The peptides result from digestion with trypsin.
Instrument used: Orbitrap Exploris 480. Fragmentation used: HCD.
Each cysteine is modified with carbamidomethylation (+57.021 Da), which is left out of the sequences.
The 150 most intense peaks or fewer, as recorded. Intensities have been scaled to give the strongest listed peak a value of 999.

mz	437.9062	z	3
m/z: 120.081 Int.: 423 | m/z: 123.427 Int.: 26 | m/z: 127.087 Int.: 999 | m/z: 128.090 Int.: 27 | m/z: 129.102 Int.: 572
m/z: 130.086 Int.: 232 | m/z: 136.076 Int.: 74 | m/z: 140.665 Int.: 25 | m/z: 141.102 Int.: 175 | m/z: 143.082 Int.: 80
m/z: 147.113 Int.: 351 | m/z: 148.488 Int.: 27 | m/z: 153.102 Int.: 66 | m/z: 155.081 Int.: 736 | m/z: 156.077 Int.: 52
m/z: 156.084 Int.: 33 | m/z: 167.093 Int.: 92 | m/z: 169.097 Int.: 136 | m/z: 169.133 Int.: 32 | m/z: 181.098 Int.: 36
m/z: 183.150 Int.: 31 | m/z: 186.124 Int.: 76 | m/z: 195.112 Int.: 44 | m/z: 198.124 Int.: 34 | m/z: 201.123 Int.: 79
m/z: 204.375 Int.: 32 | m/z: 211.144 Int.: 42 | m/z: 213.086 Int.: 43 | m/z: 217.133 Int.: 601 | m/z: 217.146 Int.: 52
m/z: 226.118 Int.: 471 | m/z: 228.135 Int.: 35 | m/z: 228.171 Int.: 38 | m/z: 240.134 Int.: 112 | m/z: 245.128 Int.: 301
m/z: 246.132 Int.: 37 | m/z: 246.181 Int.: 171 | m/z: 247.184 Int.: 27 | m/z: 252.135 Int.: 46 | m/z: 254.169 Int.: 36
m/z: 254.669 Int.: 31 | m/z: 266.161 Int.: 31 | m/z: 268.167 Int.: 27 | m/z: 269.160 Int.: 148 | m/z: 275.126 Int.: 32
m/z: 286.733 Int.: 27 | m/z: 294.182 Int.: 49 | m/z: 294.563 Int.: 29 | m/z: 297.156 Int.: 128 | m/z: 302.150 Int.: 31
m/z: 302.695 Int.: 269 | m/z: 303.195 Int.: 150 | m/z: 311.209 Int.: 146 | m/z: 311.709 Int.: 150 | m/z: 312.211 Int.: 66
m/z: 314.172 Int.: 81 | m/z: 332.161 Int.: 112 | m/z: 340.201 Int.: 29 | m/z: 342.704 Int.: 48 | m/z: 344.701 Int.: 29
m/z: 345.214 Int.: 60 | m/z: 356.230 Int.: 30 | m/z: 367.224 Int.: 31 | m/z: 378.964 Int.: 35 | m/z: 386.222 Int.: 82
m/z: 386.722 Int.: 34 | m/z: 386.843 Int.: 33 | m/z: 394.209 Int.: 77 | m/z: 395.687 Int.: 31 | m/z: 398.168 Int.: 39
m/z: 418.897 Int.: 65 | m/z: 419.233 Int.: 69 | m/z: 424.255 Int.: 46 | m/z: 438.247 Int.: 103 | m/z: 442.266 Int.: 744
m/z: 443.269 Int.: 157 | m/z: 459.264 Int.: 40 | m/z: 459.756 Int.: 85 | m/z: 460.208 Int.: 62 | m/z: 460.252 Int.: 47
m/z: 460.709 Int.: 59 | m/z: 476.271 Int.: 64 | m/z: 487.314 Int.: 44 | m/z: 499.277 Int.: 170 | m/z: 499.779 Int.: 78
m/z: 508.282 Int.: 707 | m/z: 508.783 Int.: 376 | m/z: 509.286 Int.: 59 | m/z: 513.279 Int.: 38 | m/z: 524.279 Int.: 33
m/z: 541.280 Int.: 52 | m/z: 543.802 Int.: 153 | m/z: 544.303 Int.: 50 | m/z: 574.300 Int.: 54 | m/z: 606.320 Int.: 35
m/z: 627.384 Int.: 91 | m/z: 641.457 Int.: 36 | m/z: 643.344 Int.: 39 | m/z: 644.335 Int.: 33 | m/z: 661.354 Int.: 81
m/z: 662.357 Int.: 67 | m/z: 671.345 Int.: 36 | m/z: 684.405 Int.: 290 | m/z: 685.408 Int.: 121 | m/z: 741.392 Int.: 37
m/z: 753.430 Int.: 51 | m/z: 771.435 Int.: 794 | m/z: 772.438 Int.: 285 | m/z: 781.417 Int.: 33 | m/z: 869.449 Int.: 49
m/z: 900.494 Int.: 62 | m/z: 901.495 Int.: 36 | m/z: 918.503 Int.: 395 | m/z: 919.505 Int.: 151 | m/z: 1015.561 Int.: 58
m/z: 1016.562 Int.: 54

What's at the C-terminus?
Lysine (K).

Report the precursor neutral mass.
1310.697 Da, the result of (m/z minus 1.00728) times 3.

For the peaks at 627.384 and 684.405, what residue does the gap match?
The residue mass of glycine (G) is 57.021, which matches the gap of 57.021.

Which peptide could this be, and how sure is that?
- GPAAPFSGGKPPTK (0.99)

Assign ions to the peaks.
147.113 y1, 345.214 y3, 442.266 y4, 627.384 y6, 684.405 y7, 342.704 y7(2+), 771.435 y8, 386.222 y8(2+), 918.503 y9, 459.756 y9(2+), 1015.561 y10, 508.282 y10(2+), 543.802 y11(2+), 418.897 y13(3+), 155.081 b2, 226.118 b3, 297.156 b4, 394.209 b5, 541.280 b6, 129.102 y1-18, 130.086 y1-17, 424.255 y4-18, 753.430 y8-18, 900.494 y9-18, 499.277 y10-18(2+), 574.300 b13-18(2+), 127.087 a2, 198.124 a3, 269.160 a4, 513.279 a6, 141.102 internal-PA-28, 143.082 internal-AA, 169.097 internal-PA, 186.124 internal-GK, 195.112 internal-PP, 217.133 internal-PF-28, 240.134 internal-PAA, 245.128 internal-PF, 332.161 internal-PFS, 120.081 Imm-F, 128.090 a2 13C, 156.084 b2 13C, 246.132 internal-PF 13C, 386.722 y8(2+) 13C, 419.233 y13(3+) 13C, 443.269 y4 13C, 499.779 y10-18(2+) 13C, 508.783 y10(2+) 13C, 509.286 y10(2+) 13C2, 544.303 y11(2+) 13C, 685.408 y7 13C, 772.438 y8 13C, 901.495 y9-18 13C, 919.505 y9 13C, 1016.562 y10 13C